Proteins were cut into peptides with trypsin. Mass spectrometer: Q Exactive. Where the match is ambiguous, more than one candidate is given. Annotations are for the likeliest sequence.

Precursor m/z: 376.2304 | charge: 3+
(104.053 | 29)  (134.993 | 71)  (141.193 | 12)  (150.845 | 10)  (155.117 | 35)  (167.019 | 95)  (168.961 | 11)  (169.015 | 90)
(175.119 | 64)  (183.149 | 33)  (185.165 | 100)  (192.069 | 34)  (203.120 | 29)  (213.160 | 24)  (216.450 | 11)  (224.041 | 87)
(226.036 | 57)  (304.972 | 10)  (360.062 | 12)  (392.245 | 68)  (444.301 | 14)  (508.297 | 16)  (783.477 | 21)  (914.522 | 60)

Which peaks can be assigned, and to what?
175.12 [y1]; 444.30 [y3]; 783.48 [y6]; 392.25 [y6(2+)]; 914.52 [y7]; 213.16 [b2]; 185.17 [a2]; 104.05 [Imm-M]

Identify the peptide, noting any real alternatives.
IVMPIELRR (99%)

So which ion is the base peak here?
The signal at m/z 185.165 corresponds to a2, namely the first 2 residues (IV), charge 1+, minus CO.